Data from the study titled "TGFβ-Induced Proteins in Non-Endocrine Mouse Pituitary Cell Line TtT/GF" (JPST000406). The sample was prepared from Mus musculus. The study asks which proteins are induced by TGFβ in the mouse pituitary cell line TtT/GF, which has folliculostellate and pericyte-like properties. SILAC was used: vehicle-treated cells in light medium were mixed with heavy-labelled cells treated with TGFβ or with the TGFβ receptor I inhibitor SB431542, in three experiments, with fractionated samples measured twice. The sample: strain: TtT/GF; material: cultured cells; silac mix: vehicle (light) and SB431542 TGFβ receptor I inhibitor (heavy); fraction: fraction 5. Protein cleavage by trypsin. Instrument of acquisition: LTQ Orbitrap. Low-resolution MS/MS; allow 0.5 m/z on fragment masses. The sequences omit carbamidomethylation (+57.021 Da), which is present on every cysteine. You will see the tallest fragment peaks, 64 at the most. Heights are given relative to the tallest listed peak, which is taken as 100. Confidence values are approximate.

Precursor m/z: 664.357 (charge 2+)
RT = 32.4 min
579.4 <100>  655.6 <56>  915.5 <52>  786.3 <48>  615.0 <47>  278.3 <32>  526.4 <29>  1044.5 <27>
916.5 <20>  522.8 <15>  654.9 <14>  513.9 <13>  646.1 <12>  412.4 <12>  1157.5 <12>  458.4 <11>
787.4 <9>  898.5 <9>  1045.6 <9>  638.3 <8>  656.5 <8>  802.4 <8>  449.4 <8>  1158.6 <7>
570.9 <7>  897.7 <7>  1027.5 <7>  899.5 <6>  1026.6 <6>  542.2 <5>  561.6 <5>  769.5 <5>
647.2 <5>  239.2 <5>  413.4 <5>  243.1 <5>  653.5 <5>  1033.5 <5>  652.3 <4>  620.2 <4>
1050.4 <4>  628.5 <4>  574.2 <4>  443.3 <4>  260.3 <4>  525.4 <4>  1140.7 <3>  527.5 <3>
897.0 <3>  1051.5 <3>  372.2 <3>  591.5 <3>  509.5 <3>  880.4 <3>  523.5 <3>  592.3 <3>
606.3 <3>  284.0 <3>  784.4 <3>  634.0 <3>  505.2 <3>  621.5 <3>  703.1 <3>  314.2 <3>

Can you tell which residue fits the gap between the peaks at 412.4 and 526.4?
Observed 114.0, residue mass 114.0, matched to asparagine (N).

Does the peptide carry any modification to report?
Yes, the peptide has a heavy SILAC label on K9 and a heavy SILAC label on R11.

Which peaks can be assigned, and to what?
y2 278.3, y3 412.4, y4 526.4, y6 786.3, y7 915.5, y7++ 458.4, y8 1044.5, y8++ 522.8, y9 1157.5, y9++ 579.4, y10++ 615.0, b5 542.2, b7 802.4, b9 1050.4, y2-H2O 260.3, y5-NH3 638.3, y6-NH3 769.5, y8-H2O 1026.6, y8-NH3 1027.5, y8-H2O++ 513.9, y9-NH3 1140.7, b7-H2O 784.4, b9-NH3 1033.5, b8-H2O or y7-NH3 898.5, y4 isotope 527.5, y6 isotope 787.4, y8 isotope 1045.6, b9 isotope 1051.5, y9 isotope 1158.6

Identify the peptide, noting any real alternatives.
  VALEEMENK(+6)PR(+6) 99%

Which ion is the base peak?
At m/z 579.4 the ion is y9++, which denotes the last 9 residues (LEEMENKPR), charge 2+.

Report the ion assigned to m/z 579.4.
Peak at m/z 579.4, assigned y9++: the last 9 residues (LEEMENKPR), charge 2+.

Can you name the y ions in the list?
y2, y3, y4, y6, y7, y8, y9 and y10.